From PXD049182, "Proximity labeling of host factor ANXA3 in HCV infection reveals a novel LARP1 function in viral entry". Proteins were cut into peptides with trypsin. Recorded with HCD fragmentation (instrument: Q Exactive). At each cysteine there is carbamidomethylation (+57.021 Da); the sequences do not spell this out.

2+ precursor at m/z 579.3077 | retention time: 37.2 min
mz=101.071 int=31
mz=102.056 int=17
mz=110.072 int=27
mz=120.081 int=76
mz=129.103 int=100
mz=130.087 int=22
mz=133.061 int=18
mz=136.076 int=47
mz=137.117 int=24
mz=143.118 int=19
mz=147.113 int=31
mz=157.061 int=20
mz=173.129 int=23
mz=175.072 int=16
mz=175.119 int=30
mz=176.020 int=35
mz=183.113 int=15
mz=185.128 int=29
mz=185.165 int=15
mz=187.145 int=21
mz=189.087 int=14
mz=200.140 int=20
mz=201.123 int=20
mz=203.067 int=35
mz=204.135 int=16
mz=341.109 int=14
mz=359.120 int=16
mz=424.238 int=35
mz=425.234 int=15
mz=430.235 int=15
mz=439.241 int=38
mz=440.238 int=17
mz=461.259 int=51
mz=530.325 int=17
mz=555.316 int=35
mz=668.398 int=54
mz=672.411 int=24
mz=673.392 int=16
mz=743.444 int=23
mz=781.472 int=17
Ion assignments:
* 185.128 = y1
* 555.316 = y4
* 668.398 = y5
* 203.067 = b2
* 359.120 = b4-H2O
* 175.072 = a2
* 101.071 = imm Q
* 102.056 = imm E
Candidates:
1. SDSSIILQER[+10.0083] [firm, 99%]
Calculated monoisotopic mass: 1156.5963 Da | Cleavages seen: 4 of 9 | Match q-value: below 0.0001 | Source protein: Microsomal triglyceride transfer protein large subunit (MTTP, P55157) | Protein positions: 383-392 | Precursor neutral mass: 1156.601 Da | Order not shown by the fragments: S1-D2, S3-I5, L7-E9